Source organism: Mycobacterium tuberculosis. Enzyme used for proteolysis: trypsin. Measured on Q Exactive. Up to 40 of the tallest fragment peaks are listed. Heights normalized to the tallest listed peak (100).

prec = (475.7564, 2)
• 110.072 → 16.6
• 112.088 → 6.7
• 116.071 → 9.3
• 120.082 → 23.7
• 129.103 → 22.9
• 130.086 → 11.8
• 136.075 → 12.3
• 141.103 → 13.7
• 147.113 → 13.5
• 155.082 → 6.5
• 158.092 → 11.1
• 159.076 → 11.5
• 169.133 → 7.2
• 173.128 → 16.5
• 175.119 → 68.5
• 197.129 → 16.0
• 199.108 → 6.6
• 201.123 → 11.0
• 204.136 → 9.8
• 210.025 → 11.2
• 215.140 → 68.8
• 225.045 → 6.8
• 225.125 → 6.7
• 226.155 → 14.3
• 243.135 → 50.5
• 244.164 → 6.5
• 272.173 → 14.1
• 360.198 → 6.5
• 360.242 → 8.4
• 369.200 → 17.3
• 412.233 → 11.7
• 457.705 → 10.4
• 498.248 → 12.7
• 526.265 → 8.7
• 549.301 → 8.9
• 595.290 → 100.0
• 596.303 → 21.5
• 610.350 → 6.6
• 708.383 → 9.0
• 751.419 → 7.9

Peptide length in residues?
Residues: 8.

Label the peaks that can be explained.
110.07 immonium H, 112.09 immonium R-NH3, 158.09 y1-NH3, 175.12 y1, 215.14 a2, 225.13 b2-H2O, 243.14 b2, 369.20 y3, 498.25 y4, 595.29 y5, 708.38 y6

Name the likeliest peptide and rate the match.
ELIPEGHR
Estimated probability: 0.99

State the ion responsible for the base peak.
That's y5 at m/z 595.290, in other words the last 5 residues (PEGHR), charge 1+.

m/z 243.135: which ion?
Peak at m/z 243.135, assigned b2: the first 2 residues (EL), charge 1+.